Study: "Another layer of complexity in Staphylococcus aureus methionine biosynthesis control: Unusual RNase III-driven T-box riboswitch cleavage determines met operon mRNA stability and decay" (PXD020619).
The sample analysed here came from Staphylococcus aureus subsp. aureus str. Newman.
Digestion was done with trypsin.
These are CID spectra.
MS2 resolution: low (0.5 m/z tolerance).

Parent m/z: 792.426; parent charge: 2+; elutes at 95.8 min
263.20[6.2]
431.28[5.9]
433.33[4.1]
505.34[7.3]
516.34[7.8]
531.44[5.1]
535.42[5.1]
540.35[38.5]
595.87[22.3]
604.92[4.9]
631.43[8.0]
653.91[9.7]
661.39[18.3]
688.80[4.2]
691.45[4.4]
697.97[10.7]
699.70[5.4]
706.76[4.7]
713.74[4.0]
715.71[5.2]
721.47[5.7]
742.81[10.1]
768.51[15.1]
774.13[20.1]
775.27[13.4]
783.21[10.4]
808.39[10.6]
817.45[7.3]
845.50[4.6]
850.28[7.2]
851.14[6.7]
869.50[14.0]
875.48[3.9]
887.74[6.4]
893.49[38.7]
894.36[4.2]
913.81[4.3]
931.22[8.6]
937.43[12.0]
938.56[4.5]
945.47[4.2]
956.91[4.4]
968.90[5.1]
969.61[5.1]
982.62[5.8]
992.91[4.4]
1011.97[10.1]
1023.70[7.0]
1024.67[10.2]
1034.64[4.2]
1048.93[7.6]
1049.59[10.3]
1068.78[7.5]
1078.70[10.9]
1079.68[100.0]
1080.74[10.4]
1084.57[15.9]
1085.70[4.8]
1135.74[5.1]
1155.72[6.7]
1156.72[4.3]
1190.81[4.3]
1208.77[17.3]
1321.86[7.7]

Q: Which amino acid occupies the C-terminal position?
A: R = arginine.

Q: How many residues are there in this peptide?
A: The peptide is 13 residues long.

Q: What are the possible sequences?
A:
1. VYIEPLTHDFIAR(+10)	firm, 99%

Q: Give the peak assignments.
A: {"y4": 516.34, "y5": 631.43, "y6": 768.51, "y7": 869.50, "y8": 982.62, "y9": 1079.68, "y9²⁺": 540.35, "y10": 1208.77, "y10²⁺": 604.92, "y11": 1321.86, "y11²⁺": 661.39, "b2": 263.20, "b4": 505.34, "y10-H2O²⁺": 595.87, "y9 iso1": 1080.74}